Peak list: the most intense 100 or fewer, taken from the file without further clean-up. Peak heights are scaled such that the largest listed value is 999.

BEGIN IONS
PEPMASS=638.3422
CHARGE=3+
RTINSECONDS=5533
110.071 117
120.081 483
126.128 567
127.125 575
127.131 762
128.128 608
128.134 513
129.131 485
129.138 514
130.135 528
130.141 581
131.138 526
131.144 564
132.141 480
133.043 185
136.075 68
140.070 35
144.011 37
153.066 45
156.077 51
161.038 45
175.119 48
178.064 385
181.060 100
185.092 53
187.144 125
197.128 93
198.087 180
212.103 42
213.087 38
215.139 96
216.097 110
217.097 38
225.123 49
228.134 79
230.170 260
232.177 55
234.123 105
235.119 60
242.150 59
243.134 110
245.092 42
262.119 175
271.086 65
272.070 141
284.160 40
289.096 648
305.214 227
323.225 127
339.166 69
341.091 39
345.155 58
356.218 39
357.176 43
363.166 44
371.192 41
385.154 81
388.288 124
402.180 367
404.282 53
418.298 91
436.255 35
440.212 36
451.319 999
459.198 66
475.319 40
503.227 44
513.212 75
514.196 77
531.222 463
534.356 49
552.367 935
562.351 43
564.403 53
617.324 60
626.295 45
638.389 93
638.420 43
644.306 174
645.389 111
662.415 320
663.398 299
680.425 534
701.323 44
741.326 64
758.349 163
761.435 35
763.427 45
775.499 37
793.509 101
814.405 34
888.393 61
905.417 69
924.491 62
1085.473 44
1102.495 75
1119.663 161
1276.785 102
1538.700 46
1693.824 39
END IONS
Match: C(cam)QLEINFNTLQTK(tmtpro)
Estimated confidence: secure
Mods: carbamidomethylation on C1 and a TMTpro tag on K13; Chemical formula: C77[13C]7H138N20[15N]2O26S; Precursor error: -0.1 ppm; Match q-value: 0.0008; Neutral mass: 1912.005 Da; Order taken from the database: C1-Q2, N8-T9
Peaks accounted for:
* 451.32 = y1
* 552.37 = y2
* 127.13 = tag reporter
* 289.10 = b2
* 128.13 = tag reporter
* 130.14 = tag reporter
* 127.13 = tag reporter
* 126.13 = tag reporter
* 131.14 = tag reporter
* 680.43 = y3
* 130.14 = tag reporter
* 131.14 = tag reporter
* 129.14 = tag reporter
* 128.13 = tag reporter
* 129.13 = tag reporter
* 120.08 = imm F
* 132.14 = tag reporter
* 531.22 = b4
* 402.18 = b3
* 662.42 = y3-H2O
* 663.40 = y3-NH3
* 305.21 = whole tag
* 133.04 = imm C(cam)
* 198.09 = internal NT-H2O
* 262.12 = internal NF
* 644.31 = b5
* 758.35 = b6
* 272.07 = b2-NH3
* 187.14 = internal TL-CO
* 243.13 = internal LE
* 216.10 = internal NT
* 234.12 = internal NF-CO
* 793.51 = y4
* 215.14 = internal TL
* 197.13 = internal TL-H2O
* 385.15 = b3-NH3
* 228.13 = internal IN
* 514.20 = b4-NH3
* 513.21 = b4-H2O
* 1102.50 = b9-H2O
* 339.17 = internal EIN-H2O
* 905.42 = b7
* 271.09 = b2-H2O
* 741.33 = b6-NH3
* 888.39 = b7-NH3
* 242.15 = internal QL
* 345.16 = internal FNT-H2O
* 225.12 = internal LE-H2O
* 534.36 = y2-H2O
* 626.30 = b5-H2O
* 363.17 = internal FNT
* 503.23 = a4
* 357.18 = internal EIN
* 371.19 = internal QLE
* 356.22 = internal LEI
* 775.50 = y4-H2O

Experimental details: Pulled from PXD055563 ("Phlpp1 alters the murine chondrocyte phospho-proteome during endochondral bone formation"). The biological material was derived from Mus musculus. Sample conditions: material: chondrocytes; extract: total protein (unenriched); fraction: 03. Digestion: trypsin. Tandem mass spectra were obtained on Orbitrap Fusion Lumos.